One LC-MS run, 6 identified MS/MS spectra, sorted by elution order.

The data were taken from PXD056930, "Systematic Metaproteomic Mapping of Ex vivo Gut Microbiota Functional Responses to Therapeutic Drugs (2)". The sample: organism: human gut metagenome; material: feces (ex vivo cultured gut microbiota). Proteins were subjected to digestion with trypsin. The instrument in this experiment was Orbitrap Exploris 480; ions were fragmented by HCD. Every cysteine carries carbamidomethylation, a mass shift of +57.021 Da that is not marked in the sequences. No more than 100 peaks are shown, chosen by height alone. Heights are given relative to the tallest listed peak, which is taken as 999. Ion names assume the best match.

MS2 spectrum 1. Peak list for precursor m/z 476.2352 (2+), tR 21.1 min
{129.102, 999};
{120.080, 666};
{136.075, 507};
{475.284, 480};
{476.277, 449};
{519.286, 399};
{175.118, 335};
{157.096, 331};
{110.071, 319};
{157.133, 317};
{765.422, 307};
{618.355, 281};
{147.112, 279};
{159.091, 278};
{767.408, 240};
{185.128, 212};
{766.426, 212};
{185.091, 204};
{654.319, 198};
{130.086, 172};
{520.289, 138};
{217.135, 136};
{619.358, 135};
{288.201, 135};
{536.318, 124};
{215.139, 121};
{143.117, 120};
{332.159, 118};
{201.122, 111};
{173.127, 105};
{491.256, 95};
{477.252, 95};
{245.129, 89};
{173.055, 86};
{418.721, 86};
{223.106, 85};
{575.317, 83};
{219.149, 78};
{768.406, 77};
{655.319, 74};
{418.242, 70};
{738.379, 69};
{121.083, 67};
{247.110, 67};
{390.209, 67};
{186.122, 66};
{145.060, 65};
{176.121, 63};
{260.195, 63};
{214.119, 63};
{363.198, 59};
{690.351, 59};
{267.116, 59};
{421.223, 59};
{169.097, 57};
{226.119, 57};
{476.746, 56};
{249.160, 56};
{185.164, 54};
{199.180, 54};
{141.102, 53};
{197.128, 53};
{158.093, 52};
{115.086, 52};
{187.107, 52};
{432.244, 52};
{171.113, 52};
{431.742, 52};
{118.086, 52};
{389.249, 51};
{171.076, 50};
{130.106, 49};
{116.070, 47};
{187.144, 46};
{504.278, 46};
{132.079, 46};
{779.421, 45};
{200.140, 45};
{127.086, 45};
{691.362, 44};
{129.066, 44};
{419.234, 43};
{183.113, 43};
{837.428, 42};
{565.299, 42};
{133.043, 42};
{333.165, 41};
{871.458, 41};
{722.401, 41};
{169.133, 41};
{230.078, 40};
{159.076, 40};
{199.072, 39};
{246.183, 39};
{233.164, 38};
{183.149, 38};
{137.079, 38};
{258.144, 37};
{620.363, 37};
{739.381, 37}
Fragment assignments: 147.112 (y1 +K) | 389.249 (y3 +NK) | 536.318 (y4 +F) | 722.401 (y5 +W) | 779.421 (y6 +G) | 390.209 (y6 2+) | 418.721 (y7 2+ +G) | 173.055 (b2 +DG) | 230.078 (b3 +G) | 129.102 (y1-H2O) | 130.086 (y1-NH3) | 519.286 (y4-NH3) | 145.060 (a2) | 120.080 (immonium F) | 159.091 (immonium W) | 121.083 (immonium F isotope) | 130.106 (y1-H2O isotope) | 520.289 (y4-NH3 isotope)
Putative peptide: DGGWFNKK 0.95
Intensity explained: 30% | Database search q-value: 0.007 | Order taken from the database: N6-K7

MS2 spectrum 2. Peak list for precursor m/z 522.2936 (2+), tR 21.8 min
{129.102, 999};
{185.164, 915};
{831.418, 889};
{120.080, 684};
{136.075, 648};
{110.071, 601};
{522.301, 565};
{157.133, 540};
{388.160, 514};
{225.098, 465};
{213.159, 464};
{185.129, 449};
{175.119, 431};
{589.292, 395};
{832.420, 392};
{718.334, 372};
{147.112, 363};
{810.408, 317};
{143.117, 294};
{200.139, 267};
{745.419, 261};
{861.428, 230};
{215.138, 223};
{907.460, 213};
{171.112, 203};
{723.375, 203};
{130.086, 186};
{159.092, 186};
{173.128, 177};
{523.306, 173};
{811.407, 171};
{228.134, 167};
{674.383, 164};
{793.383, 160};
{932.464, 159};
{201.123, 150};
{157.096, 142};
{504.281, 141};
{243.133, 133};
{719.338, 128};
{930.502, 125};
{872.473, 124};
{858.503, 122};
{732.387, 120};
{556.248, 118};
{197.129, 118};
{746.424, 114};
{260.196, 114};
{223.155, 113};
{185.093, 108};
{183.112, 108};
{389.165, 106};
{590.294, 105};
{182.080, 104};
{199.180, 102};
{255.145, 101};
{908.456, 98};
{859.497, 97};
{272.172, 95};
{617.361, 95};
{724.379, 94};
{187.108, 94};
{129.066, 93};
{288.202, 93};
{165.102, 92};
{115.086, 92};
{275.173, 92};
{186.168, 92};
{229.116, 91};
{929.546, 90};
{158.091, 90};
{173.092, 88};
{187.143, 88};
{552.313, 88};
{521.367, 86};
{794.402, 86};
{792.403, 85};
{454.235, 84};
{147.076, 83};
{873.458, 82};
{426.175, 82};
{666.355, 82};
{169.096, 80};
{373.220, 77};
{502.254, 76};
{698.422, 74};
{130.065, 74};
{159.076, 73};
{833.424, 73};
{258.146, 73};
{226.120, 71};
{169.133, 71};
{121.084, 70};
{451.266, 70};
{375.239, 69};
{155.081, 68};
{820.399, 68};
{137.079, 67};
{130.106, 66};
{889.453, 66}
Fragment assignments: 175.119 (y1 +R) | 272.172 (y2 +P) | 373.220 (y3 +T) | 589.292 (y5 +SE) | 718.334 (y6 +E) | 831.418 (y7 +L) | 213.159 (b2 +LV) | 158.091 (y1-NH3) | 255.145 (y2-NH3) | 185.164 (a2) | 186.168 (a2 isotope) | 590.294 (y5 isotope) | 719.338 (y6 isotope) | 832.420 (y7 isotope) | 833.424 (y7 2nd isotope)
Putative peptide: LVLESETPR 0.98
Intensity explained: 24% | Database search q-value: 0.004 | Order taken from the database: L1-V2, S5-E6

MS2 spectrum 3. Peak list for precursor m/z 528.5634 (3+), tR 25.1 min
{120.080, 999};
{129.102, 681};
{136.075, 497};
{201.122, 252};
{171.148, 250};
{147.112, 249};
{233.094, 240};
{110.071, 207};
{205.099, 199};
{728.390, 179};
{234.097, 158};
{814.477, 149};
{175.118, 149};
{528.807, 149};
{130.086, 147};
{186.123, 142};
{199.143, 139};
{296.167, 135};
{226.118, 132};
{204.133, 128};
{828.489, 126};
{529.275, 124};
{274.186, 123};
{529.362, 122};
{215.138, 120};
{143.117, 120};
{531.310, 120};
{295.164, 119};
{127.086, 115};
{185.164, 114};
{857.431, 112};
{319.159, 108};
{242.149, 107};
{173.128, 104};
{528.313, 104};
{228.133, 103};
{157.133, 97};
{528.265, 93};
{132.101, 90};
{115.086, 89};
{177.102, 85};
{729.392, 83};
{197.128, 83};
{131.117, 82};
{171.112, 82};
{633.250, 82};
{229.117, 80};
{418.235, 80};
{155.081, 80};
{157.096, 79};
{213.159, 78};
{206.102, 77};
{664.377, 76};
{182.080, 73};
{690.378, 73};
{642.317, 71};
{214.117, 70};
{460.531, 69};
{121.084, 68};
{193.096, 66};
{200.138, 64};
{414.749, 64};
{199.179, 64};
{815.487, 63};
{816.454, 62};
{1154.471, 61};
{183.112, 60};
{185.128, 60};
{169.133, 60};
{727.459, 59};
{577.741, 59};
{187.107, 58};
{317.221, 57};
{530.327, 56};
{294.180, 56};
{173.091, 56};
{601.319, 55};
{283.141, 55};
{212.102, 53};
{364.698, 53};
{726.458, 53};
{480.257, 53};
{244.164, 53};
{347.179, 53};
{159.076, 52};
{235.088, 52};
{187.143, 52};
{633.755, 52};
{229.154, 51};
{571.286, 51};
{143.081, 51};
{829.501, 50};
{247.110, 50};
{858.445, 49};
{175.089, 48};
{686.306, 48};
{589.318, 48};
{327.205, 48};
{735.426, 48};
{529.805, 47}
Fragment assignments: 147.112 (y1 +K) | 294.180 (y2 +F) | 571.286 (y4 +YN) | 686.306 (y5 +D) | 1154.471 (y9) | 577.741 (y9 2+) | 460.531 (y11 3+ +PQ) | 205.099 (b2 +FG) | 129.102 (y1-H2O) | 130.086 (y1-NH3) | 633.250 (y10-NH3 2+) | 177.102 (a2) | 283.141 (internal-GPQ) | 110.071 (immonium H) | 120.080 (immonium F) | 136.075 (immonium Y) | 121.084 (immonium F isotope) | 633.755 (y10-NH3 2+ isotope)
Putative peptide: FGPQTDDHDYNFK 0.85 / anything else 0.15
Intensity explained: 33% | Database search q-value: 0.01 | Order taken from the database: F1-G2, P3-Q4, T5-H8, Y10-N11

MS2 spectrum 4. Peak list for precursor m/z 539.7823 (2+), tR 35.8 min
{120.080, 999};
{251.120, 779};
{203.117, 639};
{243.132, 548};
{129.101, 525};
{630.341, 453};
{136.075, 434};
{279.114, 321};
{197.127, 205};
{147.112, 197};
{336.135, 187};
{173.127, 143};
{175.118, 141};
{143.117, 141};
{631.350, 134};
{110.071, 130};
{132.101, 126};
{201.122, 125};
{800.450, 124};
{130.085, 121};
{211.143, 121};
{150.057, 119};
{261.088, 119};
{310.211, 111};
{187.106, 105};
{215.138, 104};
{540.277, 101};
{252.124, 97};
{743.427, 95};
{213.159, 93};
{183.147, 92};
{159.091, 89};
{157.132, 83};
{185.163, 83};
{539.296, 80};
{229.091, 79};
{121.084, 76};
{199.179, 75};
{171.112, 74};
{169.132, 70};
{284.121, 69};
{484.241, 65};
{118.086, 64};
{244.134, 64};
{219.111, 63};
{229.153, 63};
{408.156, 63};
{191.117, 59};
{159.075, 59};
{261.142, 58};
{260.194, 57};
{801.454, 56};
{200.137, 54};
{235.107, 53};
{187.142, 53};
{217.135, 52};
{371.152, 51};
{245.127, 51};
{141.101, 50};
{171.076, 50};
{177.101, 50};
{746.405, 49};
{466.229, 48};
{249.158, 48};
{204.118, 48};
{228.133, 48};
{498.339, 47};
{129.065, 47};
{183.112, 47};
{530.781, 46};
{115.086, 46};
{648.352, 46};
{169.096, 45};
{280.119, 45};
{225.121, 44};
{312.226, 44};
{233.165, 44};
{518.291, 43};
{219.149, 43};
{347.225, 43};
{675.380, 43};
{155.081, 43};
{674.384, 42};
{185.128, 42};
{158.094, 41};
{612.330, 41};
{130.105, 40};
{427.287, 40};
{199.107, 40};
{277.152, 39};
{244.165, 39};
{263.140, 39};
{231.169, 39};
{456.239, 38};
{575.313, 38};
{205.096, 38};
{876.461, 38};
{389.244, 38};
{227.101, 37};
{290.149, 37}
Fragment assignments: 147.112 (y1 +K) | 260.194 (y2 +L) | 347.225 (y3 +S) | 630.341 (y6 +PGE) | 743.427 (y7 +I) | 800.450 (y8 +G) | 279.114 (b2 +FM) | 336.135 (b3 +G) | 129.101 (y1-H2O) | 130.085 (y1-NH3) | 612.330 (y6-H2O) | 251.120 (a2) | 530.781 (prec-H2O 2+) | 284.121 (internal-PGE) | 371.152 (internal-PGES) | 484.241 (internal-PGESL) | 120.080 (immonium F) | 121.084 (immonium F isotope) | 130.105 (y1-H2O isotope) | 252.124 (a2 isotope) | 280.119 (b2 isotope) | 631.350 (y6 isotope) | 801.454 (y8 isotope)
Putative peptide: FMGIPGESLK 0.85 / anything else 0.15
Intensity explained: 41% | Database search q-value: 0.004 | Order taken from the database: F1-M2, P5-E7

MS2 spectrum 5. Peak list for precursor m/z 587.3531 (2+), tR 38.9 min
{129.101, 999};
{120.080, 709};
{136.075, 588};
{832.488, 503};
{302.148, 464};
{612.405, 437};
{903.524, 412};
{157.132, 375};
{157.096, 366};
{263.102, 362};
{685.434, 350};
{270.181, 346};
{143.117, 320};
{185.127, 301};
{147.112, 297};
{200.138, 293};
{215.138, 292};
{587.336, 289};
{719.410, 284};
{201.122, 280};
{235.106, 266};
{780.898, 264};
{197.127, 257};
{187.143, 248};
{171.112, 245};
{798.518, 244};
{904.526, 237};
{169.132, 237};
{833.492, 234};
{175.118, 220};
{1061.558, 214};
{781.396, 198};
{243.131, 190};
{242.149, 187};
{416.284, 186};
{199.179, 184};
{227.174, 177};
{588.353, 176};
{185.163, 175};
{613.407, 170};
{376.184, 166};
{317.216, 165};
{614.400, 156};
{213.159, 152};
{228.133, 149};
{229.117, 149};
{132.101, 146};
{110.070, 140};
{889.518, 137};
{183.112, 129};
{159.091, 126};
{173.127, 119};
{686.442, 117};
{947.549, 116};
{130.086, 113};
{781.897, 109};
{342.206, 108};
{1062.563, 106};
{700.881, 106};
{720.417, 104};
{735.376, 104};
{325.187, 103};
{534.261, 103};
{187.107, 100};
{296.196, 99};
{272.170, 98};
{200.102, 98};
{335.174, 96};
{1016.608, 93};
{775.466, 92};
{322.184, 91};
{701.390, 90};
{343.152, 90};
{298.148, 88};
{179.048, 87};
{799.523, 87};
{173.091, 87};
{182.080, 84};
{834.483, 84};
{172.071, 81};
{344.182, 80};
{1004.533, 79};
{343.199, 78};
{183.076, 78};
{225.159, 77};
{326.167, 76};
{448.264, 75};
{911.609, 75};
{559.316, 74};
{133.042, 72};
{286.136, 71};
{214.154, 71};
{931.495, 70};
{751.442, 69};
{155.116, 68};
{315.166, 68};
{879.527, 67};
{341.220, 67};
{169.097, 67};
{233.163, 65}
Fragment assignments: 147.112 (y1 +K) | 317.216 (y3 +GL) | 416.284 (y4 +V) | 612.405 (y6 +PV) | 775.466 (y7 +Y) | 832.488 (y8 +G) | 903.524 (y9 +A) | 1016.608 (y10 +L) | 157.096 (b2 +GV) | 270.181 (b3 +L) | 341.220 (b4 +A) | 130.086 (y1-NH3) | 129.101 (a2) | 242.149 (internal-LAG) | 296.196 (internal-PVV) | 136.075 (immonium Y) | 613.407 (y6 isotope) | 833.492 (y8 isotope) | 904.526 (y9 isotope)
Putative peptide: GVLAGYPVVGLK isolated at M+1 0.90
Intensity explained: 30% | Order taken from the database: G1-V2, P7-V8, G10-L11

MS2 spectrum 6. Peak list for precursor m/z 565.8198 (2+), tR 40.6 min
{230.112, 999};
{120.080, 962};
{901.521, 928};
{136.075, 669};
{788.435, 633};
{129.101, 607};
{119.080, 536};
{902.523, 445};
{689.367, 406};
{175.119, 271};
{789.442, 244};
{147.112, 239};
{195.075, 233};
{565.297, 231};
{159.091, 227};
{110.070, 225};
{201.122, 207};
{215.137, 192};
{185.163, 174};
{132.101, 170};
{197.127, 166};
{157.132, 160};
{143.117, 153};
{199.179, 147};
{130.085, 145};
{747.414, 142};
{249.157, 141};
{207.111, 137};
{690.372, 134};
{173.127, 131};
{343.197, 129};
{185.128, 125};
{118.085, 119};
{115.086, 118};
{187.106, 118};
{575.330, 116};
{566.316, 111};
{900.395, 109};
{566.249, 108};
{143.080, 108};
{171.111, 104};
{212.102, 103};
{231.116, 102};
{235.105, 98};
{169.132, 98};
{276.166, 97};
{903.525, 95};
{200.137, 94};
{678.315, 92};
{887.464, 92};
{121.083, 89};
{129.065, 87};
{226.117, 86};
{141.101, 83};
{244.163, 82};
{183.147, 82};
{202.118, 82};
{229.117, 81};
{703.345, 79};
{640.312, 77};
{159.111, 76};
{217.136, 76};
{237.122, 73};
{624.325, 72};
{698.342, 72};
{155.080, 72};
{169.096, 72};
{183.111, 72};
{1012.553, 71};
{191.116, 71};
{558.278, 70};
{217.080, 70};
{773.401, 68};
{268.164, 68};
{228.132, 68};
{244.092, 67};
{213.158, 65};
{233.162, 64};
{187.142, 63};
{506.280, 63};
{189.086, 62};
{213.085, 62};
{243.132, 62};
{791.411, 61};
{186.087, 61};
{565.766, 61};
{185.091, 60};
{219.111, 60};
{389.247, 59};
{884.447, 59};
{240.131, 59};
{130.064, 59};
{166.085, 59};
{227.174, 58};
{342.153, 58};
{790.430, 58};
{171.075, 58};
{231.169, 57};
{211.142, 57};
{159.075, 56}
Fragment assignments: 175.119 (y1 +R) | 276.166 (y2 +T) | 389.247 (y3 +L) | 575.330 (y4 +W) | 689.367 (y5 +N) | 788.435 (y6 +V) | 901.521 (y7 +I) | 230.112 (b2 +TQ) | 343.197 (b3 +I) | 1012.553 (y8-NH3) | 506.280 (y8-H2O 2+) | 212.102 (b2-H2O) | 213.085 (b2-NH3) | 202.118 (a2) | 159.091 (immonium W) | 231.116 (b2 isotope) | 690.372 (y5 isotope) | 789.442 (y6 isotope) | 902.523 (y7 isotope) | 903.525 (y7 2nd isotope)
Putative peptide: TQIVNWLTR 0.98
Intensity explained: 34% | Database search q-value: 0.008 | Order taken from the database: T1-Q2